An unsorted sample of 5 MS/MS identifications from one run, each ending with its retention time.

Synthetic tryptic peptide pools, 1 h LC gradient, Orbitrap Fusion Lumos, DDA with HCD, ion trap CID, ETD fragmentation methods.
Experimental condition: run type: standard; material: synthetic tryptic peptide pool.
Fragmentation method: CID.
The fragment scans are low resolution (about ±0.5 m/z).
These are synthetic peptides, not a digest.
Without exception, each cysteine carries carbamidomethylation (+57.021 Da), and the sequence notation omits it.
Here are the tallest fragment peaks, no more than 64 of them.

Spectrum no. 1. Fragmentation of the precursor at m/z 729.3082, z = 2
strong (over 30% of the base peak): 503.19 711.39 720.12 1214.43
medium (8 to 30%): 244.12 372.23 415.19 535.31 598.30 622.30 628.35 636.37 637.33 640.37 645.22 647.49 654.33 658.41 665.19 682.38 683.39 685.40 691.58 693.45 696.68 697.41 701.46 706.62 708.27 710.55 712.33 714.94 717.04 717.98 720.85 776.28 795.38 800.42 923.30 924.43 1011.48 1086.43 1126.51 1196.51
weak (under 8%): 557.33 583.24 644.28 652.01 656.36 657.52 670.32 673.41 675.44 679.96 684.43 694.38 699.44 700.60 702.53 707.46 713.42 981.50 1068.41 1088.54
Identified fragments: 720.12 is prec-H2O^2 | 1214.43 is b10 | 682.38 is y5 | 795.38 is y6 | 535.31 is y4 | 1196.51 is b10-H2O | 244.12 is y2 | 1086.43 is b9 | 1011.48 is y8 | 1126.51 is y9 | 645.22 is b6-H2O | 683.39 is y5 iso1 | 923.30 is b8 | 776.28 is b7 | 372.23 is y3 | 924.43 is y7 | 628.35 is y10^2 | 1068.41 is b9-H2O
Top candidate: DSEDSELM(ox)YQPK (99%)
Recorded at 23.5 min

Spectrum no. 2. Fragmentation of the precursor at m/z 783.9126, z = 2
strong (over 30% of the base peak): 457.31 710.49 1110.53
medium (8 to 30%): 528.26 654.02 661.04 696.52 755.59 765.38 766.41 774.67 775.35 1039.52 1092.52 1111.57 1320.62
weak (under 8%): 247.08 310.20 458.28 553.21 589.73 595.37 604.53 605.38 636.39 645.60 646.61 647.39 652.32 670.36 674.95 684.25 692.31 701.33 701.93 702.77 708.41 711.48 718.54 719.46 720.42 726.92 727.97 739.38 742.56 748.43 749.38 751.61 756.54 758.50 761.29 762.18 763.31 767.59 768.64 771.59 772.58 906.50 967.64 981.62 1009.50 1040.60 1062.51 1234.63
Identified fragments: 710.49 is b13^2 or y13-H2O^2 | 1110.53 is b10 | 457.31 is y4 | 661.04 is b12^2 | 1111.57 is b10 iso1 | 774.67 is prec-H2O^2 | 1039.52 is b9 | 1320.62 is b12 | 1092.52 is b10-H2O | 528.26 is y5 | 458.28 is y4 iso1 | 763.31 is b7 | 247.08 is y2 | 1040.60 is b9 iso1
Top candidate: EAAIQLHEFAPLVE (99%)
Recorded at 46.5 min

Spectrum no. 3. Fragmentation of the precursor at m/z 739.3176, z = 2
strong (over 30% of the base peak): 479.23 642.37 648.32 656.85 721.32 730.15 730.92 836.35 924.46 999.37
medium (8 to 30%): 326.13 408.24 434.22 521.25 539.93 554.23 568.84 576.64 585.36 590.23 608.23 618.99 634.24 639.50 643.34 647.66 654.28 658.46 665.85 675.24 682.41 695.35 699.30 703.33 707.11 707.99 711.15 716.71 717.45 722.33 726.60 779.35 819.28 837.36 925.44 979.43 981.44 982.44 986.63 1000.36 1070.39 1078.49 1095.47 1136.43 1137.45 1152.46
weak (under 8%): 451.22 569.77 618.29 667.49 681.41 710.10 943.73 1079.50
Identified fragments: 642.37 is b7 | 836.35 is y8 | 730.15 is prec-H2O^2 | 656.85 is b14^2 | 999.37 is y9 | 924.46 is b10 | 479.23 is b6 | 1095.47 is b12 | 1070.39 is y10 | 699.30 is b8 | 779.35 is y7 | 408.24 is b5 | 554.23 is y5 | 643.34 is b7 iso1 | 981.44 is b11 | 1078.49 is b12-NH3 | 1152.46 is b13 or y11-NH3 | 837.36 is y8 iso1 | 682.41 is y6 or y13^2 | 819.28 is y8-NH3 | 1000.36 is y9 iso1 | 925.44 is b10 iso1 | 982.44 is b11 iso1 | 326.13 is y2 | 1079.50 is b12-NH3 iso1 | 681.41 is b8-H2O | 451.22 is a6
Top candidate: GGGHVAYGPQGNGCF (99%)
Recorded at 26.4 min

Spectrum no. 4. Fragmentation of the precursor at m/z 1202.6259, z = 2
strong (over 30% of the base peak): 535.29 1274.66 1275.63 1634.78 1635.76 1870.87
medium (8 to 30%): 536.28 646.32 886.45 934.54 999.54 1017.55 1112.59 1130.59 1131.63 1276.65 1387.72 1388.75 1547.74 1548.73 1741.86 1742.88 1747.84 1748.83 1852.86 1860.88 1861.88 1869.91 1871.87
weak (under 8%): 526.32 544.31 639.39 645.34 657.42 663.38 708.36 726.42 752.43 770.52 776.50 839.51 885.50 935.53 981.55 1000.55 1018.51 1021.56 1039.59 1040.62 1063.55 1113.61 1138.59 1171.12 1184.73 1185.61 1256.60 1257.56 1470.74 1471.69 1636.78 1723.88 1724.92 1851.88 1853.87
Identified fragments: 1274.66 is y11 | 1275.63 is y11 iso1 | 535.29 is y4 | 1634.78 is y14 | 1635.76 is y14 iso1 | 1870.87 is b17 iso1 | 1869.91 is b17 | 1387.72 is y12 | 1388.75 is y12 iso1 | 1130.59 is b10 | 1547.74 is y13 | 1747.84 is y15 | 1748.83 is y15 iso1 | 536.28 is y4 iso1 | 934.54 is y8 | 1112.59 is b10-H2O | 1548.73 is y13 iso1 | 999.54 is b9-H2O | 1852.86 is b17-NH3 | 646.32 is y5-NH3 | 1742.88 is b16 iso1 | 1017.55 is b9 | 1131.63 is b10 iso1 | 1860.88 is y16 | 1741.86 is b16 | 1861.88 is y16 iso1 | 657.42 is b6 | 1851.88 is b17-H2O | 663.38 is y5 | 1257.56 is y11-NH3 | 639.39 is b6-H2O | 770.52 is b7 | 935.53 is y8 iso1 | 1470.74 is b13 | 1000.55 is b9-H2O iso1 | 776.50 is y6 | 1018.51 is b9 iso1 | 752.43 is b7-H2O | 1063.55 is y9 | 1723.88 is b16-H2O | 544.31 is b5 | 839.51 is b8-H2O | 1256.60 is y11-H2O | 526.32 is b5-H2O | 1853.87 is b17-NH3 iso1 | 1471.69 is b13 iso1 | 645.34 is y5-H2O
Top candidate: IDTTIIISCLPNEGTLQPYQK (99%)
Recorded at 46.1 min

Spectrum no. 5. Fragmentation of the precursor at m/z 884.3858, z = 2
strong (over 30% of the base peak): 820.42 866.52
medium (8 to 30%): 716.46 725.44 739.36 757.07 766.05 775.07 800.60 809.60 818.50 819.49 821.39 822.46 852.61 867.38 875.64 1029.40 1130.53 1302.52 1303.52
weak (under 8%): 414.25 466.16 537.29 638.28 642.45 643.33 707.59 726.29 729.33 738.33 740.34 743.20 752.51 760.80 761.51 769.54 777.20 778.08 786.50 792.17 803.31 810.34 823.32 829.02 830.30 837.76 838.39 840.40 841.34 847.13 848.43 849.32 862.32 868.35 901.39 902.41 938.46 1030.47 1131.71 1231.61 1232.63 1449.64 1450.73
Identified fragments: 867.38 is y9 | 775.07 is b16^2 | 875.64 is prec-H2O^2 | 818.50 is b17^2 | 725.44 is b15^2 | 1302.52 is b14 | 716.46 is b15-H2O^2 | 739.36 is y8 | 1029.40 is b11 | 1303.52 is b14 iso1 | 1130.53 is b12 | 901.39 is b10 | 1449.64 is b15 | 868.35 is y9 iso1 | 466.16 is y5 | 1231.61 is b13 | 1030.47 is b11 iso1 | 729.33 is b8 | 1131.71 is b12 iso1 | 1232.63 is b13 iso1 | 1450.73 is b15 iso1 | 830.30 is b9 | 638.28 is y7 | 537.29 is y6 | 902.41 is b10 iso1 | 938.46 is y10 | 740.34 is y8 iso1
Top candidate: ASASGHMSTAQTTAM(ox)VSGG (99%)
Recorded at 17.6 min